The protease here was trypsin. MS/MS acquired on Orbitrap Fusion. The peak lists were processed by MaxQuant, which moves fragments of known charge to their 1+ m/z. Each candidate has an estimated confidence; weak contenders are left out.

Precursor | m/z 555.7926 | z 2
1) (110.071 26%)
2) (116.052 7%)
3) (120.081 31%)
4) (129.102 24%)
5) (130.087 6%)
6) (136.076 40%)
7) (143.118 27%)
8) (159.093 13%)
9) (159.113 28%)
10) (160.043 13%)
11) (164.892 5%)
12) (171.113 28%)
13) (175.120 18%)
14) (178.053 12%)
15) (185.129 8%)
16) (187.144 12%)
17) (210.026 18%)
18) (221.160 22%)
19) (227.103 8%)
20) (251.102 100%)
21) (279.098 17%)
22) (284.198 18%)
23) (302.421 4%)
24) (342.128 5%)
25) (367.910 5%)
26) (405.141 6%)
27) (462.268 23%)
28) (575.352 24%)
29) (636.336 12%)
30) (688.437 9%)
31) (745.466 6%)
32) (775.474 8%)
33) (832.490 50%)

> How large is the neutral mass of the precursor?
In daltons, 1109.571, from (m/z − 1.00728) × 2.

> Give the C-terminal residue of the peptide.
Arginine, symbol R.

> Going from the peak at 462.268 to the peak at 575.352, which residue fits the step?
Difference 113.084, in line with leucine or isoleucine (L/I) (residue mass 113.084).

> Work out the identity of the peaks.
175.12 is y1 +R, 462.27 is y4 +SLS, 575.35 is y5 +I, 688.44 is y6 +L, 775.47 is y7 +S, 832.49 is y8 +G, 279.10 is b2 +DY, 405.14 is b4-H2O, 251.10 is a2, 136.08 is imm(Y)

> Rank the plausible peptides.
DYGSLISLSR
Match confidence: 0.99

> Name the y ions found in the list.
y1, y4, y5, y6, y7 and y8.

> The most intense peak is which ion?
Ion: a2. m/z: 251.102. Corresponds to the first 2 residues (DY), charge 1+, minus CO.